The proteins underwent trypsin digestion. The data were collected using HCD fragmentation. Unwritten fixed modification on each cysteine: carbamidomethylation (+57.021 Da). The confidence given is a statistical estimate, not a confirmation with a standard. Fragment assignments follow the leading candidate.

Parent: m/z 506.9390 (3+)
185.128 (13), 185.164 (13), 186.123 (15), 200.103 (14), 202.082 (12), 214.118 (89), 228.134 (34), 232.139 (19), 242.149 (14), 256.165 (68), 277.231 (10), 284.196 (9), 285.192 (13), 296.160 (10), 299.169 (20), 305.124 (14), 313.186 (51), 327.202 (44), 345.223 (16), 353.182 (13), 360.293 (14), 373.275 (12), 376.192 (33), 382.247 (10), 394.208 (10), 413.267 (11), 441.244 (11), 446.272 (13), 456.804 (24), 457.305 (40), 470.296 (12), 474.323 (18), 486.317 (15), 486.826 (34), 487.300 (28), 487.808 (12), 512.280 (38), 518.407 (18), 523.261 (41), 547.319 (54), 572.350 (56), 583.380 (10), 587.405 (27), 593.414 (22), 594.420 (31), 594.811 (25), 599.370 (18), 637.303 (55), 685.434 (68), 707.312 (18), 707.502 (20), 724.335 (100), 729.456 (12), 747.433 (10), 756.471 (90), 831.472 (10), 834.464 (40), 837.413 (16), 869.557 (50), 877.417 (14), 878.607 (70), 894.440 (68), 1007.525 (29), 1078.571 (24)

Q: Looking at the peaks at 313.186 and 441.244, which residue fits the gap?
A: The separation is 128.058, consistent with glutamine (Q) at residue mass 128.059.

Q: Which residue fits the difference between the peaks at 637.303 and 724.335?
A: A gap of 87.032 fits serine (S), residue mass 87.032.

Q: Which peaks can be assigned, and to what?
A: 376.19 (y3) | 523.26 (y4) | 637.30 (y5) | 724.34 (y6) | 837.41 (y7) | 894.44 (y8) | 1007.53 (y9) | 214.12 (b2) | 313.19 (b3) | 441.24 (b4) | 512.28 (b5) | 707.31 (y6-NH3) | 877.42 (y8-NH3) | 594.81 (y11-H2O^2+) | 186.12 (a2) | 285.19 (a3) | 242.15 (int. ALG) | 284.20 (int. LGL) | 299.17 (int. VQA)

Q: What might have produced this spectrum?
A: (carb)-GLVQALGLSNFNSR
Estimated probability: 99%